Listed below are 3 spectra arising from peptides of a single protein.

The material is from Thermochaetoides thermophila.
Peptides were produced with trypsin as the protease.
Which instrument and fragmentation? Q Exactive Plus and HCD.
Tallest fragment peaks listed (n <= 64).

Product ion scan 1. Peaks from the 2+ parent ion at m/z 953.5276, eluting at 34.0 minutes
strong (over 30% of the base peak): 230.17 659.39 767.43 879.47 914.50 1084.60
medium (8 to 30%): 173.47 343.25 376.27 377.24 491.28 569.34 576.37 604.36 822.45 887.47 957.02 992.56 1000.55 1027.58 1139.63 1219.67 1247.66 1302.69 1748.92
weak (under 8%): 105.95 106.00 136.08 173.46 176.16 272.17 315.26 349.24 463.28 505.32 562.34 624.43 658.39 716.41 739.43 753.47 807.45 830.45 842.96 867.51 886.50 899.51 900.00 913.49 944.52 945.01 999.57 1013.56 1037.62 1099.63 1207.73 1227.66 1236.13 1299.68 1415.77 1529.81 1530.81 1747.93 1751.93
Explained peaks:
659.39	y4
767.43	b4
230.17	intact tag
879.47	y6
914.50	b5
1084.60	b7
604.36	b3
491.28	b2
1247.66	b8
376.27	y1
1027.58	b6
1139.63	y8
992.56	y7
576.37	a3
377.24	b1
1219.67	a8
822.45	y5
1302.69	y9
886.50	a5
945.01	precursor-NH3 2+
739.43	a4
1530.81	y11 isotope
349.24	a1
136.08	immonium Y
944.52	precursor-H2O 2+
505.32	y2
463.28	a2
1529.81	y11
562.34	y3
1415.77	y10
Matches: {"[TMT6plex]-FNLYFLGYPGEK[TMT6plex]": "99%"}

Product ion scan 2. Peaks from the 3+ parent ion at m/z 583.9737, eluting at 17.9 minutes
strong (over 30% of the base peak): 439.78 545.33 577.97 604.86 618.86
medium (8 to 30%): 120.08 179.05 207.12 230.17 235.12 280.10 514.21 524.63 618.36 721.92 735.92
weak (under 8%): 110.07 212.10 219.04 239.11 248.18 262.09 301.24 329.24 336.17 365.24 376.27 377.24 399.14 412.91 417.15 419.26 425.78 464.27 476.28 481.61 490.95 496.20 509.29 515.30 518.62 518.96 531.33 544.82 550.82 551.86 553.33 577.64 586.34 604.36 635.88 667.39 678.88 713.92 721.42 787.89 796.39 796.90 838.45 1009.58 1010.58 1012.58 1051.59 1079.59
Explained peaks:
618.86	b7 2+
545.33	b6 2+
577.97	precursor-H2O 3+
439.78	b4 2+
280.10	y2
235.12	internal-PH
120.08	immonium F
230.17	intact tag
735.92	b9 2+
179.05	y1
207.12	internal-PH-CO
514.21	y4
110.07	immonium H
496.20	y4-H2O
417.15	y3
399.14	y3-H2O
667.39	b8 2+
212.10	internal-PN
377.24	b1
464.27	b2
239.11	internal-HT
262.09	y2-H2O
336.17	internal-PHT
Matches: {"[TMT6plex]-FSGK[TMT6plex]PNFPHTC[Carbamidomethyl]": "99%"}

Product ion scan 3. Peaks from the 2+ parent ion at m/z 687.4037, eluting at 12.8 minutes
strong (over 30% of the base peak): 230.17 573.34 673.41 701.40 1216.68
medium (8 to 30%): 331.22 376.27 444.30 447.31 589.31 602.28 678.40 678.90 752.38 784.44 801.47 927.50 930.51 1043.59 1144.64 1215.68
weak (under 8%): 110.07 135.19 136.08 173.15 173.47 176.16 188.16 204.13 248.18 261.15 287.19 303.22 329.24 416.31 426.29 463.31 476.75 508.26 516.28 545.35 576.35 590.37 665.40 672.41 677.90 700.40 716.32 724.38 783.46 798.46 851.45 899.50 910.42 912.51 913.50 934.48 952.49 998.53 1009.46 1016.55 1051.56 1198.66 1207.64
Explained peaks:
673.41	y4
701.40	b4
573.34	b3
230.17	intact tag
331.22	b1
447.31	y2
930.51	y6
678.90	precursor-NH3 2+
678.40	precursor-H2O 2+
801.47	y5
1043.59	y7
444.30	b2
376.27	y1
927.50	b6
784.44	y5-NH3
998.53	b7
545.35	a3
416.31	a2
303.22	a1
783.46	y5-H2O
576.35	y3
426.29	b2-H2O
899.50	a6
798.46	b5
Matches: {"[TMT6plex]-TIEQPEAK[TMT6plex]": "99%"}

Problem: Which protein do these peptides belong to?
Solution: Lactoylglutathione lyase (CTHT_0043200, G0SAR3, Chaetomium thermophilum).

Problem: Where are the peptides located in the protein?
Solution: TIEQPEAK (199-206), FNLYFLGYPGEK (207-218), FSGKPNFPHTC (315-325).

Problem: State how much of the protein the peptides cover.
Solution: 31 of 325 residues; coverage 10%.